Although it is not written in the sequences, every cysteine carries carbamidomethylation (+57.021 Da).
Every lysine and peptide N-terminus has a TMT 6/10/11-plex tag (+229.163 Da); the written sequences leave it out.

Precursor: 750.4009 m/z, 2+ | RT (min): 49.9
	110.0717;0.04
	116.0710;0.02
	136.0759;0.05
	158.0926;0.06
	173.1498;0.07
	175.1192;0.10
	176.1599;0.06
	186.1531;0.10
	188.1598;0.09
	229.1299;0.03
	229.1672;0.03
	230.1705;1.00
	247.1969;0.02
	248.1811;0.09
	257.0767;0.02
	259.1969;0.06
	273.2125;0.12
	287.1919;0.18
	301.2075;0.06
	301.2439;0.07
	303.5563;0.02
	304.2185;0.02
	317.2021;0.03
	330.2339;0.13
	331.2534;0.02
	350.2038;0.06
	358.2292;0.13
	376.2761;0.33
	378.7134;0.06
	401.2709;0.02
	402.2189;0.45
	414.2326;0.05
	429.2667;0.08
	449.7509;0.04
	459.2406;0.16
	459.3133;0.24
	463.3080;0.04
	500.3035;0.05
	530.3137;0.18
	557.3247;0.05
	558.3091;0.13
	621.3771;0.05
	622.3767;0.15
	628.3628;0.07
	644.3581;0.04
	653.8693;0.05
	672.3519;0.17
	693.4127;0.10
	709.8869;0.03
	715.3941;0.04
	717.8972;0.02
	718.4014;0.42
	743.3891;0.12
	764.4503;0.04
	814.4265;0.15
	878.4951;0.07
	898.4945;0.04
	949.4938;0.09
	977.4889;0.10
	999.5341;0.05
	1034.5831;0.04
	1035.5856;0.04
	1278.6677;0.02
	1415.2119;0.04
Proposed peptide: GDGVNAAYM[Oxidation]K - 99%
Formula: C59[13C]8H108N14[15N]2O20S; Precursor error: +1.1 ppm; Intensity explained: 67%; Cleavages seen: 9 of 9; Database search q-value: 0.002; Protein match: Adenosine kinase (EMIHUDRAFT_434127, R1F2Z0); Position in protein: 101-110; Organism: Emiliania huxleyi; Observed mass: 1498.787 Da; Order not shown by the fragments: none
Fragment annotation: 136.08 imm Y | 230.17 cleaved tag | 259.20 a1 | 287.19 b1 | 376.28 y1 | 402.22 b2 | 459.24 b3 | 459.31 y2-CH4SO | 530.31 a4 | 558.31 b4 | 622.38 y3-CH4SO | 644.36 a5 | 672.35 b5 | 693.41 y4-CH4SO | 715.39 a6 | 718.40 p-CH4SO++ | 743.39 b6 | 764.45 y5-CH4SO | 814.43 b7 | 878.50 y6-CH4SO | 949.49 a8 | 977.49 b8 | 1034.58 y8-CH4SO | 1035.59 y8-CH4SO 13C

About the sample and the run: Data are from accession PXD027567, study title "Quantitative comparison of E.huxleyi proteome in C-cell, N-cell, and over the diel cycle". Derived from Emiliania huxleyi. Proteins were proteolysed with trypsin. Instrument: Q Exactive HF; fragmentation: HCD.